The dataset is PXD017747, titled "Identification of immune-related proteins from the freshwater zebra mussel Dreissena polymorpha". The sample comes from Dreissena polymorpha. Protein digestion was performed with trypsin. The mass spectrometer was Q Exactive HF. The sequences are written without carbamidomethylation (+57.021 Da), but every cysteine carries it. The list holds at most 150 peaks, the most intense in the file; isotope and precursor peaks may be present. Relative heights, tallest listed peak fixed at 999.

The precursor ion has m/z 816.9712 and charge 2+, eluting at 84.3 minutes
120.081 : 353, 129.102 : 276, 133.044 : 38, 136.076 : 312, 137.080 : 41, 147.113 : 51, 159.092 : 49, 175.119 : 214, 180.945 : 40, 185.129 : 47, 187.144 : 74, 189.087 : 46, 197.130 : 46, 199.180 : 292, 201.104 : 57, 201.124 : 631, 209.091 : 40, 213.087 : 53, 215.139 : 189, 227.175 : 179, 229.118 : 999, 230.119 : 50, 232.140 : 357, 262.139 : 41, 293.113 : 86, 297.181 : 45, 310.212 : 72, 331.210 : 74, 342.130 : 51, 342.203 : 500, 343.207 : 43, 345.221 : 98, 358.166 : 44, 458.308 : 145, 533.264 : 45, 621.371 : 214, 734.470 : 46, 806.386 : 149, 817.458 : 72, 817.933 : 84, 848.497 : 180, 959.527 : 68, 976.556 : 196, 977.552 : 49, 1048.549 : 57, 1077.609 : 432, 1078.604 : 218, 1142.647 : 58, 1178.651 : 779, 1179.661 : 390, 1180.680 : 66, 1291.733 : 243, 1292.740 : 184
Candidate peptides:
- DLLLTTQNIYLIGR (near certain, 99%)
Modifications: none | Chemical formula: C74H125N19O22 | Error: +2.0 ppm | Bonds covered: 11 of 13 | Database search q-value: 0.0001 | Protein match: Uncharacterized protein (DPMN_114026, A0A9D4KJ51) | Residues: 759-772 | Precursor neutral mass: 1631.928 Da | Stretches of unproven order: D1-L2, N8-I9
Peak identities: [(229.118, "b2"), (1178.651, "y10"), (201.124, "a2"), (342.203, "b3"), (1077.609, "y9"), (1179.661, "y10 isotope"), (232.140, "y2"), (136.076, "imm(Y)"), (199.180, "LL-CO internal"), (1291.733, "y11"), (1078.604, "y9 isotope"), (621.371, "y5"), (175.119, "y1"), (976.556, "y8"), (215.139, "LT internal"), (1292.740, "y11 isotope"), (848.497, "y7"), (227.175, "LL internal"), (458.308, "y4"), (345.221, "y3"), (187.144, "LT-CO internal"), (959.527, "y8-NH3"), (230.119, "b2 isotope"), (977.552, "y8 isotope"), (197.130, "LT-H2O internal"), (343.207, "b3 isotope"), (137.080, "imm(Y) isotope")]